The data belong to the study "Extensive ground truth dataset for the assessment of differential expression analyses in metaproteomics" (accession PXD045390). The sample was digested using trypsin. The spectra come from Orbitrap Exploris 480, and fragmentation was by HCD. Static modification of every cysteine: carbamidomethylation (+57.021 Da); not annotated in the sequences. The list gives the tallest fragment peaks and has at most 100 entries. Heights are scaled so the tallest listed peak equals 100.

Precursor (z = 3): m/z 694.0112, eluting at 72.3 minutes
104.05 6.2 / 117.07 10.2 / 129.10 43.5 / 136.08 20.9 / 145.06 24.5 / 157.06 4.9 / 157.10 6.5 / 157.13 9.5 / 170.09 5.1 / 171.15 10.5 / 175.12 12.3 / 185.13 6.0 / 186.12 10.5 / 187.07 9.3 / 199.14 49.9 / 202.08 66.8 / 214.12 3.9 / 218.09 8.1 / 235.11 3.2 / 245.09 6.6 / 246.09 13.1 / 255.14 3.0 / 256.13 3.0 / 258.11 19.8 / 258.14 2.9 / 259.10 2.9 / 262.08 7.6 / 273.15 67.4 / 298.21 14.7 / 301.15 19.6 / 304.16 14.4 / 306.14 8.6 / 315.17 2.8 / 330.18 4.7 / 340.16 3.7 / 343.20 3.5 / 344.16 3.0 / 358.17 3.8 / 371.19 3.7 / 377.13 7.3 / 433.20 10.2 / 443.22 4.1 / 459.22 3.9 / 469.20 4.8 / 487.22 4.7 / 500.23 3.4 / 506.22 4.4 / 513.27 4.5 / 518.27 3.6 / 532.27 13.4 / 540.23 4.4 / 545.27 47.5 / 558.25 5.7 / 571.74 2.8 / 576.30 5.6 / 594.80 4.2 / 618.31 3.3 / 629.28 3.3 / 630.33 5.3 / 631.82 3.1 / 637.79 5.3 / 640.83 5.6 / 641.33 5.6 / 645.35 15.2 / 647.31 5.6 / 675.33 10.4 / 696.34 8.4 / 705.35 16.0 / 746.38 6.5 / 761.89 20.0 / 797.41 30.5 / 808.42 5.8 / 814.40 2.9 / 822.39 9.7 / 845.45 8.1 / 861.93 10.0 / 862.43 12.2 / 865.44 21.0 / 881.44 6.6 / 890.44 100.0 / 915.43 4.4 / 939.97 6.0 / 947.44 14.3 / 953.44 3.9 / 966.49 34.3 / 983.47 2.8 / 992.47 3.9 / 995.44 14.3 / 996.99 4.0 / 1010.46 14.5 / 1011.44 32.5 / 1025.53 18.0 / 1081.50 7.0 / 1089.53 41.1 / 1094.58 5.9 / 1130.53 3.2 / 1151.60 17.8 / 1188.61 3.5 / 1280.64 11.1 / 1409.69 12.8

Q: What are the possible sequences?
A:
- SGGVGEAIEEGKTGYLVEER 99%

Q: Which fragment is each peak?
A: 890.44 = y16^2+, 273.15 = a4, 202.08 = b3, 129.10 = int GV-CO, 966.49 = y8, 797.41 = y14^2+, 145.06 = b2, 865.44 = y7, 136.08 = imm Y, 761.89 = y13^2+, 258.11 = int GEA, 301.15 = b4, 1151.60 = y10, 705.35 = y12^2+, 645.35 = y5, 304.16 = y2, 532.27 = y4, 1409.69 = y12, 175.12 = y1, 862.43 = y15^2+ M+1, 1280.64 = y11, 186.12 = int GK, 117.07 = a2, 433.20 = y3, 861.93 = y15^2+, 157.13 = int AI-CO, 187.07 = int GE, 696.34 = y12-H2O^2+, 881.44 = y16-H2O^2+, 157.10 = int GV, 939.97 = y17^2+, 185.13 = int AI, 1094.58 = y9, 808.42 = y6, 558.25 = b7, 641.33 = y11^2+ M+1, 576.30 = y10^2+, 640.83 = y11^2+, 469.20 = b6-H2O, 330.18 = a5, 487.22 = b6, 540.23 = b7-H2O, 996.99 = y19^2+, 214.12 = int GGV, 358.17 = b5, 371.19 = int GEAI, 340.16 = b5-H2O, 631.82 = y11-H2O^2+, 315.17 = int EGK
Looks chimeric with: AAYAGMFGPTTGDK, 2+, precursor 693.82. Ions: 306.14 = b3, 618.31 = y6, 675.33 = y7, 822.39 = y8, 953.44 = y9, 1010.46 = y10, 1081.50 = y11